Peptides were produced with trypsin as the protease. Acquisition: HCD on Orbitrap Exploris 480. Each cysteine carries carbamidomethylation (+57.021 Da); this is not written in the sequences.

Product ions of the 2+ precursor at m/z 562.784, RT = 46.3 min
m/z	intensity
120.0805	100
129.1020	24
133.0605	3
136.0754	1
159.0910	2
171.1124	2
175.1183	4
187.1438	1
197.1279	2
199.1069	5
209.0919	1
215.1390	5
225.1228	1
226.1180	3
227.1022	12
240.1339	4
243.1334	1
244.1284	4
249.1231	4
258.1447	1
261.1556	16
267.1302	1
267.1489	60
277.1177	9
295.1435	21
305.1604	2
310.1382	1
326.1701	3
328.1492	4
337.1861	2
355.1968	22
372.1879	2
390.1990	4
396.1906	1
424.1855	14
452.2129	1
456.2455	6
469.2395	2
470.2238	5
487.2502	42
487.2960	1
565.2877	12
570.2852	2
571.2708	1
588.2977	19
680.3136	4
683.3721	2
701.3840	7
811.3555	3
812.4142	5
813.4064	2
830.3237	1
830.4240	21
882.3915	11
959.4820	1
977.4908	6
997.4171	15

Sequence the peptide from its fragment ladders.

In neutral form, the 2+ precursor at m/z 562.784 has a mass of 1123.553 Da.

y series, reading in from the C-terminus, initial value water plus a proton (19.018):
y1 133.0605: +114.0427 = N
y2 261.1556: +128.0951 = K
y3 390.1990: +129.0434 = E
y4 487.2502: +97.0512 = P
y5 588.2977: +101.0475 = T
y6 701.3840: +113.0863 = L/I
y7 830.4240: +129.0400 = E
y8 977.4908: +147.0668 = F
What is left from the last y ion to MH+: 147.07 = F

b ladder as read from the N-terminus, with a proton (1.007) as the base:
b2 295.1435: +294.1362 = perhaps F + F
b3 424.1855: +129.0420 = E

The matching sequence is FFEITPEKN, which has a calculated mass of 1123.555 Da. The steps do not tell L from I, so the letters chosen there are not shown by the ladders.

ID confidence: almost certain, 99%
Identified fragments:
imm F: 120.0805
a(2): 267.1489
y(4): 487.2502
int PEK: 355.1968
b(2): 295.1435
y(7): 830.4240
y(5): 588.2977
y(2): 261.1556
b(3): 424.1855
int PE: 227.1022
int FE: 277.1177
y(6): 701.3840
y(8): 977.4908
int TPEK: 456.2455
int IT: 215.1390
y(7)-H2O: 812.4142
int TP: 199.1069
y(4)-NH3: 470.2238
int FE-CO: 249.1231
int EK-H2O: 240.1339
y(4)(2+): 244.1284
int TPE: 328.1492
y(3): 390.1990
y(1): 133.0605
int TP-CO: 171.1124
int PEK-H2O: 337.1861
int IT-H2O: 197.1279
y(3)-H2O: 372.1879
y(5)-H2O: 570.2852
y(6)-H2O: 683.3721
y(4)-H2O: 469.2395
int PE-H2O: 209.0919
a(3): 396.1906
int EK: 258.1447
int EI: 243.1334
int TPE-H2O: 310.1382
y(5)-NH3: 571.2708
y(8)-H2O: 959.4820
int IT-CO: 187.1438
int EI-H2O: 225.1228